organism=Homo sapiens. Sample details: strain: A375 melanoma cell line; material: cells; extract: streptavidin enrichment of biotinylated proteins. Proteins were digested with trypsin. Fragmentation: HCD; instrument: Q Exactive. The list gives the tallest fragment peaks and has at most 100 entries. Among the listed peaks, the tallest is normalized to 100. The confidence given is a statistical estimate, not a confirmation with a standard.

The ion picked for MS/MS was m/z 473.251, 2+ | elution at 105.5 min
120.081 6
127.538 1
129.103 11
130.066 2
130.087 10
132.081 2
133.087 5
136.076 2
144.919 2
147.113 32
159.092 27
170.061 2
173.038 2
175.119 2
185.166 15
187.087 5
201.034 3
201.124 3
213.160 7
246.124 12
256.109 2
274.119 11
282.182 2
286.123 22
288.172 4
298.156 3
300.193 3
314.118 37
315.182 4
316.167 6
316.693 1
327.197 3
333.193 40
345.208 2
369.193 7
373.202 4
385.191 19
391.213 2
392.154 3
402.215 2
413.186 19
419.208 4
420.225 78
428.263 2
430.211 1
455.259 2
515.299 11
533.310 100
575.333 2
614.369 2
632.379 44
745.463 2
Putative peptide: C[Pyro-carbamidomethyl]GLVLSWK
Confidence: tentative
Lower-ranked matches: -
Peak assignments: y(1) at 147.11, y(2) at 333.19, y(3) at 420.23, y(4) at 533.31, y(5) at 632.38, y(5)++ at 316.69, y(6) at 745.46, b(2) at 201.03, b(3) at 314.12, b(4) at 413.19, y(1)-H2O at 129.10, y(1)-NH3 at 130.09, y(2)-H2O at 315.18, y(2)-NH3 at 316.17, y(3)-H2O at 402.22, y(4)-H2O at 515.30, y(5)-H2O at 614.37, a(2) at 173.04, a(3) at 286.12, a(4) at 385.19, int LV-CO at 185.17, int LS at 201.12, int LV at 213.16, int SW-CO at 246.12, int SW-H2O at 256.11, int SW at 274.12, int VLS-H2O at 282.18, int VLS at 300.19, imm W at 159.09